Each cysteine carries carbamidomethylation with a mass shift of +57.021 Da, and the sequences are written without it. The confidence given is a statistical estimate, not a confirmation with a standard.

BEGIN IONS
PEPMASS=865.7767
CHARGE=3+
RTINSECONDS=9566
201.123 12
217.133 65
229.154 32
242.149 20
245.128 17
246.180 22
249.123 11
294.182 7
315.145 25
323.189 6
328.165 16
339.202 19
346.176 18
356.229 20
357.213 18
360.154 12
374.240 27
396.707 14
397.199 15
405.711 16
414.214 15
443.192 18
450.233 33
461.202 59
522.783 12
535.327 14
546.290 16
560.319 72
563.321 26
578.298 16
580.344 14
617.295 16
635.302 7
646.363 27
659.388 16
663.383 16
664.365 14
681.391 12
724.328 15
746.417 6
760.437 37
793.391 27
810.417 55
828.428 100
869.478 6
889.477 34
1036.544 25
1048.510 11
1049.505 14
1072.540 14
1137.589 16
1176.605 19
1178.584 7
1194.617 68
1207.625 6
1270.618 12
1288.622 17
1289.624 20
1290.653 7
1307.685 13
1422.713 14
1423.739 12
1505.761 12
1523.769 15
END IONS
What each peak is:
  201.123 internal TV
  217.133 internal PF-CO
  229.154 y2-NH3+
  242.149 internal IQ
  245.128 internal PF
  246.180 y2+
  249.123 internal FT
  315.145 internal WQ
  328.165 internal PFT-H2O
  339.202 b3+
  346.176 internal PFT
  356.229 y3-H2O+
  357.213 y3-NH3+
  374.240 y3+
  414.214 internal VWQ
  450.233 b4-NH3+
  461.202 internal PFTD
  560.319 y4+
  563.321 b5-NH3+
  580.344 b5+
  659.388 y5+
  663.383 b6-H2O+
  664.365 b6-NH3+
  681.391 b6+
  760.437 y6+
  810.417 b7-H2O+
  828.428 b7+
  889.477 y7+
  1036.544 y8+
  1072.540 b9+
  1137.589 y9+
  1176.605 y10-H2O+
  1194.617 y10+
  1270.618 b11-H2O+
  1288.622 b11+
  1289.624 b11+ isotope
  1307.685 y11+
  1422.713 y12+
  1505.761 y13-H2O+
  1523.769 y13+
ID: QPIQITM[Oxidation]PFTDIGTFETVWQVK, 0.99
Modifications: oxidation on M7; Formula: C120H183N27O35S; Calculated monoisotopic mass: 2594.3091 Da; Error: -0.3 ppm; Share of listed intensity explained: 78%; Bonds covered: 16 of 21; Protein: CB1 cannabinoid receptor-interacting protein 1 (Cnrip1, Q5M8N0); Neutral mass: 2594.308 Da; Order taken from the database: Q1-I3, Q4-I5, P8-F9, V21-K22

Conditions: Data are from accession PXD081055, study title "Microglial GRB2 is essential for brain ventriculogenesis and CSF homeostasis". Sample origin: Mus musculus. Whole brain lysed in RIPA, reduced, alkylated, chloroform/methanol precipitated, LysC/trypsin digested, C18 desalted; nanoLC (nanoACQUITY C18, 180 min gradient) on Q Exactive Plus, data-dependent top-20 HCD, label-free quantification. Conditions of this sample: material: whole brain; genotype: microglia-specific Grb2 knockout (Cx3cr1-Cre Grb2 fl/fl); health: hydrocephalus. Peptides were produced with trypsin as the protease. Setup: Q Exactive Plus, HCD.